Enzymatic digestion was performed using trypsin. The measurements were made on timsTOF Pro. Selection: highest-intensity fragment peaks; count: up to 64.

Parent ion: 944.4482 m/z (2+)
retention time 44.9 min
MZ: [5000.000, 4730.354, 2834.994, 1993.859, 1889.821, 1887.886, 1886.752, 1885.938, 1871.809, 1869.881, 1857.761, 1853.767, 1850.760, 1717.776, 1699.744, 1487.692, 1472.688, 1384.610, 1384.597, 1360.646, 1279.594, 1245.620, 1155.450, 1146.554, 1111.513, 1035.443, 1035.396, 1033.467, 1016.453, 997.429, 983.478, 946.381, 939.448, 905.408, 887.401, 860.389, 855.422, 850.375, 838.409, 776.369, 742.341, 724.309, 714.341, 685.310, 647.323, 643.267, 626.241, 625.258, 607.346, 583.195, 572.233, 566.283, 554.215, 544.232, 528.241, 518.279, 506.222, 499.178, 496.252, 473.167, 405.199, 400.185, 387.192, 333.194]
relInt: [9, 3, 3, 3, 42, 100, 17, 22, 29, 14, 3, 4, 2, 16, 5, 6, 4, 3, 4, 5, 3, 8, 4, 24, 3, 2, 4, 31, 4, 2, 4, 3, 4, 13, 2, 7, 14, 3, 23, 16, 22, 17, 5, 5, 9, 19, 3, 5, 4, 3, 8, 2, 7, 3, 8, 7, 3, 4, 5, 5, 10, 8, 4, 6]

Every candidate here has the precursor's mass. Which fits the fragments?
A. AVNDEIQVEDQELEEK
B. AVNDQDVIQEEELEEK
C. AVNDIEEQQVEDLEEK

B (AVNDQDVIQEEELEEK).

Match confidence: 99%
Fragment assignments: y3-18 at 387.192; b4 at 400.185; y3 at 405.199; y4 at 518.279; b5 at 528.241; b6-18 at 625.258; b6-17 at 626.241; b6 at 643.267; y5 at 647.323; a7 at 714.341; b7 at 742.341; y6 at 776.369; b8 at 855.422; y7-18 at 887.401; y7 at 905.408; b9 at 983.478; y8 at 1033.467; y9 at 1146.554; y10 at 1245.620; y11 at 1360.646; y14 at 1717.776; precursor at 1887.886